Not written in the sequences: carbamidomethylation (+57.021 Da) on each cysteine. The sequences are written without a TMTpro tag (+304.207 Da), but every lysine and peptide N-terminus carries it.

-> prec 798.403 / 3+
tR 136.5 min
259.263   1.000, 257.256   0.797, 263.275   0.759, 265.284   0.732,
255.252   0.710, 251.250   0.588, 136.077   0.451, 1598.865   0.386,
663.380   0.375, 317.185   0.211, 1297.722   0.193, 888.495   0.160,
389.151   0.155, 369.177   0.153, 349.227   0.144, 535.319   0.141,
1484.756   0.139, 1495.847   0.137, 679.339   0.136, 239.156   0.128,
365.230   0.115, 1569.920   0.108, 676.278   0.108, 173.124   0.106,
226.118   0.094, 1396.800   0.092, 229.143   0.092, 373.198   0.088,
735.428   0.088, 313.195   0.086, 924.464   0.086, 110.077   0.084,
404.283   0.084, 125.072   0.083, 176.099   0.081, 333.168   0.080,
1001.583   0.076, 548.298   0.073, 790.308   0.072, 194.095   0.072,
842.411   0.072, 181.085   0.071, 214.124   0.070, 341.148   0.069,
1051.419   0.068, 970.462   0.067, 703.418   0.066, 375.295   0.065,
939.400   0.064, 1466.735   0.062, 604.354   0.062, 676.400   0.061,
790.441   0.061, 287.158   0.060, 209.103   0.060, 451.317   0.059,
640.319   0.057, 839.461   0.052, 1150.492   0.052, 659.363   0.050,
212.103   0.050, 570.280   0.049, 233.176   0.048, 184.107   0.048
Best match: VMQPQILEVNFNPDCER
Conf.: fairly confident, 90%
Modified residues: only the fixed ones; Molecular formula: C97[13C]7H166N26[15N]2O32S2; Calculated monoisotopic mass: 2392.1840 Da; Cleavages seen: 9 of 16; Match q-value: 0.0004; From protein: Tubulin tyrosine ligase-like family, member 12 (Ttll12, G3HXU0); Residues: 609-625; Residues the ladder does not order: P4-Q5, L7-E8, N10-F11, P13-R17
Fragment ions:
m/z 676.278: y5
m/z 790.308: y6 +N
m/z 1051.419: y8 +NF
m/z 1150.492: y9 +V
m/z 404.283: b1 +V
m/z 535.319: b2 +M
m/z 663.380: b3 +Q
m/z 888.495: b5 +PQ
m/z 1001.583: b6 +I

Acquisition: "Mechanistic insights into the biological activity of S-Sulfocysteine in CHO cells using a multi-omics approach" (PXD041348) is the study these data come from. Sample: Cricetulus griseus. The sample: run type: fraction series; strain: CHO-K1 GS; material: cells; extract: tryptic peptides, high pH reversed-phase fraction; fraction: fraction 3. Peptides were generated by digestion with trypsin. The experiment used timsTOF Pro as its mass spectrometer.